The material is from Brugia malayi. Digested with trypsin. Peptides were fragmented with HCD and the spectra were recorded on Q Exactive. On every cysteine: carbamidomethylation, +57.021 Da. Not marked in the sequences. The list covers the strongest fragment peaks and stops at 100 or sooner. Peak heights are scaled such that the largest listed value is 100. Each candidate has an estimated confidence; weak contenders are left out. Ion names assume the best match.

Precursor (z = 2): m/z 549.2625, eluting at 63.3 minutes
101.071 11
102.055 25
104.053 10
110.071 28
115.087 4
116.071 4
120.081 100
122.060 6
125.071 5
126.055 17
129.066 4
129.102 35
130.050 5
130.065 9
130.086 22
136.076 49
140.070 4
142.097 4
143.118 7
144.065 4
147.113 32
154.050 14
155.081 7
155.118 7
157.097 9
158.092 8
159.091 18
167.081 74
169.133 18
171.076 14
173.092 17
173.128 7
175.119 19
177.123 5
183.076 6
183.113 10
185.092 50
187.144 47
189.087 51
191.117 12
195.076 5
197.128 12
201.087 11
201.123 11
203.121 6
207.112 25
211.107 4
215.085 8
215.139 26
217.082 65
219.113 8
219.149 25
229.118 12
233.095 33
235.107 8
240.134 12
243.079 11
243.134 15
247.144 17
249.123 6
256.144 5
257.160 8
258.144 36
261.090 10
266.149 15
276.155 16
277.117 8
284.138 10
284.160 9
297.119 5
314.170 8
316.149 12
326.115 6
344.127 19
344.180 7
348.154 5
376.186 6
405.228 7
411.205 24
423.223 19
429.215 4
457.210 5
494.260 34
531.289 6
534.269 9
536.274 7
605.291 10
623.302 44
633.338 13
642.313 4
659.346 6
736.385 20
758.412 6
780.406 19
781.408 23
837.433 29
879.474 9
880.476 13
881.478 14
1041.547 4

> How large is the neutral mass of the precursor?
1096.510 Da [(m/z − 1.00728) × 2].

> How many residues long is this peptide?
It contains 9 residues.

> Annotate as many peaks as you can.
y1 +K 147.113
y2 +E 276.155
y3 +F 423.223
y4 +A 494.260
y5 +E 623.302
y6 +L 736.385
y7 +T 837.433
b2 +EM 261.090
y1-H2O 129.102
y1-NH3 130.086
y2-H2O 258.144
y5-H2O 605.291
b2-H2O 243.079
b3-H2O 344.127
b4-H2O 457.210
a1 102.055
a2 233.095
int. LEA 314.170
int. TLE 344.180
int. EAF 348.154
immonium M 104.053
immonium F 120.081

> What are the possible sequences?
EMTLEAFEK - almost certain
Probably mixed in: SEVFVEMVR (2+, m/z 548.28): y1 175.119, b2 217.082, b3 316.149, y3 405.228, y4 534.269, y5 633.338, y6 780.406, y7 879.474